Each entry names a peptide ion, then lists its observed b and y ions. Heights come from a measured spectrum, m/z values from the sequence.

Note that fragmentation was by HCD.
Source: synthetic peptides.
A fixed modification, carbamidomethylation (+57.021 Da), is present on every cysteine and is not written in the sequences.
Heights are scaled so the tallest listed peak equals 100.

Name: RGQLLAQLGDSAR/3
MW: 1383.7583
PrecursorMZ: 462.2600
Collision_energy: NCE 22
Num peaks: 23
175.119 1 y1
228.140 2 b4(2+)
246.156 1 y2
284.682 17 b5(2+)
309.664 9 y6(2+)
320.200 24 b6(2+)
333.188 8 y3
342.188 4 b3
373.693 4 y7(2+)
384.230 13 b7(2+)
409.212 3 y8(2+)
440.772 8 b8(2+)
448.215 11 y4
455.272 32 b4
469.283 2 b9(2+)
505.237 100 y5
568.357 42 b5
586.325 17 y11(2+)
618.321 44 y6
639.394 26 b6
746.379 12 y7
767.452 51 b7
817.416 10 y8

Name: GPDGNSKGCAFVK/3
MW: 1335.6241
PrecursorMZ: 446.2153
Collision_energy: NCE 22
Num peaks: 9
147.113 4 y1
155.081 12 b2
270.108 7 b3
448.737 4 y8(2+)
505.758 3 y9(2+)
534.269 26 y10(2+)
591.782 100 y11(2+)
640.309 2 y12(2+)
681.339 5 y6

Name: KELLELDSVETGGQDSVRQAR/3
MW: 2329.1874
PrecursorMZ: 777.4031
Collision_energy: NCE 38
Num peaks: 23
175.119 71 y1
246.156 8 y2
258.145 20 b2
358.712 38 y6(2+)
371.229 24 b3
374.215 11 y3
484.313 11 b4
508.765 5 y9(2+)
514.287 4 b9(2+)
537.276 13 y10(2+)
587.800 37 y11(2+)
613.356 11 b5
652.321 17 y12(2+)
701.855 11 y13(2+)
716.416 28 y6
745.371 100 y14(2+)
802.885 41 y15(2+)
859.427 38 y16(2+)
923.948 49 y17(2+)
980.490 46 y18(2+)
1016.523 5 y9
1037.032 28 y19(2+)
1101.553 14 y20(2+)

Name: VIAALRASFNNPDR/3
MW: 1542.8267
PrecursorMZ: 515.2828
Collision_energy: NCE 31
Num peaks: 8
175.119 6 y1
213.160 8 b2
284.197 1 b3
387.199 2 y3
595.307 3 y10(2+)
630.826 10 y11(2+)
666.344 100 y12(2+)
722.886 12 y13(2+)

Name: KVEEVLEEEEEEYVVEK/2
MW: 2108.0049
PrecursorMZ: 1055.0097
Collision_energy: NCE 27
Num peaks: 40
147.113 35 y1
228.171 18 b2
276.155 72 y2
357.213 32 b3
375.224 100 y3
474.292 44 y4
486.256 32 b4
585.324 90 b5
637.356 38 y5
672.314 7 b11(2+)
698.408 73 b6
736.836 28 b12(2+)
762.851 2 y12(2+)
766.398 23 y6
818.367 22 b13(2+)
827.451 62 b7
867.901 11 b14(2+)
895.441 17 y7
917.436 4 b15(2+)
941.428 3 y15(2+)
956.494 39 b8
981.957 3 b16(2+)
990.962 2 y16(2+)
1024.483 31 y8
1085.536 27 b9
1153.526 39 y9
1214.579 15 b10
1282.568 64 y10
1343.621 16 b11
1411.611 77 y11
1472.664 36 b12
1524.695 87 y12
1623.764 26 y13
1635.727 26 b13
1734.796 34 b14
1752.806 15 y14
1833.864 17 b15
1881.849 22 y15
1962.907 8 b16
1980.917 11 y16

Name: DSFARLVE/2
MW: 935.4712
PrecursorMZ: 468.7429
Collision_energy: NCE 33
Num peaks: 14
148.060 40 y1
203.066 16 b2
247.129 6 y2
289.140 5 b5(2+)
345.682 2 b6(2+)
350.135 1 b3
367.713 2 y6(2+)
516.314 18 y4
577.273 39 b5
587.351 100 y5
690.357 32 b6
734.420 83 y6
789.425 12 b7
821.452 4 y7

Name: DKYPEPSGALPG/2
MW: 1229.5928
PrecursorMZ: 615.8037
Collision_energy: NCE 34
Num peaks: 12
173.092 100 y2
244.129 4 b2
286.176 4 y3
357.213 2 y4
407.193 6 b3
473.219 1 b9(2+)
504.245 1 b4
598.320 2 y7
633.288 4 b5
874.394 2 b8
945.431 7 b9
1058.515 10 b10

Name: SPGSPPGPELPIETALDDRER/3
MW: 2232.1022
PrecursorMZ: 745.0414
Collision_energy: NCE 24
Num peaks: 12
185.092 4 b2
242.114 4 b3
288.148 2 y4(2+)
329.146 24 b4
426.198 4 b5
827.426 7 y14(2+)
855.936 11 y15(2+)
904.463 41 y16(2+)
952.989 100 y17(2+)
975.485 4 y8
996.505 7 y18(2+)
1025.016 15 y19(2+)

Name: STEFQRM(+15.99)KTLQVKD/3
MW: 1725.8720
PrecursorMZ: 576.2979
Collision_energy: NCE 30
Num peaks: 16
134.045 13 y1
189.087 67 b2
262.140 67 y2
318.130 20 b3
361.208 13 y3
563.271 20 b9(2+)
602.351 13 y5
619.814 7 b10(2+)
631.848 27 y10(2+)
683.843 33 b11(2+)
703.398 47 y6
705.382 53 y11(2+)
733.377 67 b12(2+)
749.358 7 b6
769.903 100 y12(2+)
820.427 13 y13(2+)

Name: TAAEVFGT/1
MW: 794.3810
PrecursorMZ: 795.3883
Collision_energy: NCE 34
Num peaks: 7
120.066 10 y1
173.092 14 b2
244.129 46 b3
324.155 8 y3
373.172 100 b4
472.240 53 b5
619.309 12 b6

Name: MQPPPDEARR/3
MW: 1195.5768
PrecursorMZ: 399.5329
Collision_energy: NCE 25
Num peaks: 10
175.119 4 y1
201.632 2 y3(2+)
260.106 13 b2
266.154 2 y4(2+)
372.193 8 y6(2+)
420.720 29 y7(2+)
469.246 100 y8(2+)
531.300 2 y4
743.379 4 y6
840.432 1 y7